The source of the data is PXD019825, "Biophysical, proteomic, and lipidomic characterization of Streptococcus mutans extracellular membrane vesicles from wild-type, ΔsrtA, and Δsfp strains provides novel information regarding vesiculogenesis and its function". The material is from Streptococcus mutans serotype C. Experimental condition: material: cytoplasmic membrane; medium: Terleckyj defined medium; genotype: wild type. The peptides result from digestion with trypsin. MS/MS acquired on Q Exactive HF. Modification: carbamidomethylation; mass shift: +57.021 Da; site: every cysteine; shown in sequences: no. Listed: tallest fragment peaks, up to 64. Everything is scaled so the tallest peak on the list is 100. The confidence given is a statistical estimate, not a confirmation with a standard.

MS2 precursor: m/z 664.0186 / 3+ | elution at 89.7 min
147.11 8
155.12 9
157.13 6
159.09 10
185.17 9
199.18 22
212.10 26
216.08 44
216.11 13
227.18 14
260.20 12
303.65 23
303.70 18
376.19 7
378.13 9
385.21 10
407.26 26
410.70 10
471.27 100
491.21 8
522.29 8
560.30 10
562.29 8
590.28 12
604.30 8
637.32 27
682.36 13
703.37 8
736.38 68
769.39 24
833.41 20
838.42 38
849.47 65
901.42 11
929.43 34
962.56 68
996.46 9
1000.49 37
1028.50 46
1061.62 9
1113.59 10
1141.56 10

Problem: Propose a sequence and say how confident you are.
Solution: RSLNPNSCVLIVDDFLK
Reliability: very strong, 99%

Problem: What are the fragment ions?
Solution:
147.11  y1+
260.20  y2+
407.26  y3+
522.29  y4+
637.32  y5+
736.38  y6+
849.47  y7+
962.56  y8+
1061.62  y9+
471.27  b4+
682.36  b6+
769.39  b7+
385.21  b7++
929.43  b8+
1028.50  b9+
1141.56  b10+
376.19  b7-H2O++
562.29  b10-H2O++
1000.49  a9+
1113.59  a10+
199.18  internal-LI-CO
212.10  internal-NP
227.18  internal-LI
378.13  internal-DDF
491.21  internal-DDFL

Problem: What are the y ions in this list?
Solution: y1, y2, y3, y4, y5, y6, y7, y8 and y9.

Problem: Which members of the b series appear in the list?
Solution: b4, b6, b7, b8, b9 and b10.

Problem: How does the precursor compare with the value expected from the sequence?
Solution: The theoretical m/z is 664.0191, which gives an error of -0.7 ppm.

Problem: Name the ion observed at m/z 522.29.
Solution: The peak at m/z 522.29 is assigned to y4+, which represents the last 4 residues (DFLK), charge 1+.